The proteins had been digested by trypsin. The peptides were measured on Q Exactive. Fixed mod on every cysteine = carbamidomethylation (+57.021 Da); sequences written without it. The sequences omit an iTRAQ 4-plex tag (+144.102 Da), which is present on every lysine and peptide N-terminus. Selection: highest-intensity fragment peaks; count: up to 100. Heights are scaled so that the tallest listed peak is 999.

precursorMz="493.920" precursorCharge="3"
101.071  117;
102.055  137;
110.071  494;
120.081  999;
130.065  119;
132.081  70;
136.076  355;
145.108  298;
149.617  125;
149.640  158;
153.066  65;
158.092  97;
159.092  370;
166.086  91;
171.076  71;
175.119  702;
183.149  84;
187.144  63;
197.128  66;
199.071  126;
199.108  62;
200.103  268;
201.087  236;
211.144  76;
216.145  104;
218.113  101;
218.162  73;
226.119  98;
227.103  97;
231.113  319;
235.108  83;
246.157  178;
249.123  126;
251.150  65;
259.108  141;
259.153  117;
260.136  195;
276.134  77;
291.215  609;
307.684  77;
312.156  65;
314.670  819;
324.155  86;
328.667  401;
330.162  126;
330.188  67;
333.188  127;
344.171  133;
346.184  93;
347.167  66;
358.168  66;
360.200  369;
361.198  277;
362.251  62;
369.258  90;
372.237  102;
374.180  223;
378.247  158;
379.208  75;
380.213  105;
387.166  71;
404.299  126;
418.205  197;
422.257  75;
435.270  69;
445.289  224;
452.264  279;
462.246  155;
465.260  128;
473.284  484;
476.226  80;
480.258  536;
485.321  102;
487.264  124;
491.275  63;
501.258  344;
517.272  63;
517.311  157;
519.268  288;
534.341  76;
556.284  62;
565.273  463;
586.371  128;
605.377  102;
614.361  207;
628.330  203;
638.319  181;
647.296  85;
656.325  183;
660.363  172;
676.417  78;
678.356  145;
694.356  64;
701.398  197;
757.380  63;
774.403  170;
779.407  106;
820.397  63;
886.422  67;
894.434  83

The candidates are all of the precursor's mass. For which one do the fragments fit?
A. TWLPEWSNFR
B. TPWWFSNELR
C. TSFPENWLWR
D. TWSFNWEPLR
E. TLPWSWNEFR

C: TSFPENWLWR. How many b and y ions does each candidate match? 2 for A, 2 for B, 8 for C, 3 for D and 4 for E.

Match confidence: near certain
What each peak is:
175.119	y1+
361.198	y2+
660.363	y4+
774.403	y5+
246.157	b1+
333.188	b2+
480.258	b3+
820.397	b6+
158.092	y1-NH3+
344.171	y2-NH3+
757.380	y5-NH3+
886.422	y6-NH3+
462.246	b3-H2O+
218.162	a1+
452.264	a3+
102.055	imm E
120.081	imm F
159.092	imm W
145.108	whole tag